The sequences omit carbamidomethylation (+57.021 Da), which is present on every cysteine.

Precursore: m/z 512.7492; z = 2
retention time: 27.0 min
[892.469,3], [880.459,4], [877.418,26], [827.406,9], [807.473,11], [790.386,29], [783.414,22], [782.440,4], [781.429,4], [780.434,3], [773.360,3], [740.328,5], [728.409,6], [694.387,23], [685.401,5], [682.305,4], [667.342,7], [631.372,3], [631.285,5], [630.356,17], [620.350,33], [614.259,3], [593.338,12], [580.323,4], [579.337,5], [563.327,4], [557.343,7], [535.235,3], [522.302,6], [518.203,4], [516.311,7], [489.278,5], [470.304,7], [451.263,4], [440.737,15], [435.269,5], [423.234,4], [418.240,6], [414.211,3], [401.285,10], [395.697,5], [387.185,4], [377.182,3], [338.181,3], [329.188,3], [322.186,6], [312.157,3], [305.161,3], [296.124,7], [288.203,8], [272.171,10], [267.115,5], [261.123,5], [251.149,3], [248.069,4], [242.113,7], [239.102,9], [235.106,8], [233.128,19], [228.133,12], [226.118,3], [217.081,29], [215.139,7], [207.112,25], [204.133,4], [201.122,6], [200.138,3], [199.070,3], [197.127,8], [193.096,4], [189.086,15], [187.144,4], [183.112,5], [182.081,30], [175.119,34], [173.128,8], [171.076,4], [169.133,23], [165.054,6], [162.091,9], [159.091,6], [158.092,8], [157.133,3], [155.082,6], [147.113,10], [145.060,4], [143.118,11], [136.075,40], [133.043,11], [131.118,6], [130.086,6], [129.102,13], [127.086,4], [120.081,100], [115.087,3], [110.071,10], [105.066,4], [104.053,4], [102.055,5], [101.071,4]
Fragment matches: 175.119 = y1 +R; 288.203 = y2 +L; 401.285 = y3 +L; 516.311 = y4 +D; 630.356 = y5 +N; 790.386 = y6 +C; 395.697 = y6^2; 877.418 = y7 +S; 235.106 = b2 +FS; 158.092 = y1-17; 773.360 = y6-17; 387.185 = y6-17^2; 207.112 = a2; 120.081 = imm(F); 133.043 = imm(C(cam))
Call: FSCNDLLR, 0.99
Mods: only the fixed ones | Formula: C43H69N13O14S | Calculated monoisotopic mass: 1023.4808 Da | Error: +3.0 ppm | Explained intensity: 31% | Backbone bonds with an ion: 7 of 7 | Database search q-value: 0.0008 | Order not fixed by the main ion series: none

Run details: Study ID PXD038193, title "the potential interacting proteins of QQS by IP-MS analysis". The sample was sourced from Arabidopsis thaliana. The study looks for proteins that interact with QQS in Arabidopsis anthers at flower stages 12-15. Anthers from plants overexpressing tagged QQS (35S:QQS-Flag or 35S:QQS-GFP) and from wild type were immunoprecipitated with anti-FLAG or anti-GFP and analysed by MS. Wild type serves as the background control for each tag. Proteins were subjected to digestion with trypsin. Setup: LTQ, HCD.